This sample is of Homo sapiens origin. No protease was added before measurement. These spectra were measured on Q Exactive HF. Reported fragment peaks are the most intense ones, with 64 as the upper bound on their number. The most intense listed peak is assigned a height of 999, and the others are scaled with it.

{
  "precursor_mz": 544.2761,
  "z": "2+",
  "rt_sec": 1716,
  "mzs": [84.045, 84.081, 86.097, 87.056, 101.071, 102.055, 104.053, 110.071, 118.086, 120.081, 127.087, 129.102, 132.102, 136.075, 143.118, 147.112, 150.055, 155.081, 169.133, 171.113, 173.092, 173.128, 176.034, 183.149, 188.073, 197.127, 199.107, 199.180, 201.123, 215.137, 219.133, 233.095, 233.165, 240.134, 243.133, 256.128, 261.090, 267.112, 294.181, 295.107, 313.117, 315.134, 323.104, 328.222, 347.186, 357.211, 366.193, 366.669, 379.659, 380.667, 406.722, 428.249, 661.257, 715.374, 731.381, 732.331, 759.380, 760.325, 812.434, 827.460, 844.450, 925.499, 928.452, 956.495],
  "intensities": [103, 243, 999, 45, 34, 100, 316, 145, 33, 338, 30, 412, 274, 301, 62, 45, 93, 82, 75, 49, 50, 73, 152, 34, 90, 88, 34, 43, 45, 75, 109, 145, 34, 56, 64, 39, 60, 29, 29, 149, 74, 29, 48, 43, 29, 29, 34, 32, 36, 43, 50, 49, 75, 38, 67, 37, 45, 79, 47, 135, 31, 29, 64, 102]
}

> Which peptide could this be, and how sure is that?
1) MEEDRVPVI (prob. 98%)

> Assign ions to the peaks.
[(132.102, "y1"), (328.222, "y3"), (827.460, "y7"), (956.495, "y8"), (261.090, "b2"), (661.257, "b5"), (760.325, "b6"), (380.667, "b6++"), (233.095, "a2"), (732.331, "a6"), (84.045, "imm(E-H2O)"), (86.097, "imm(L/I)"), (102.055, "imm(E)"), (104.053, "imm(M)")]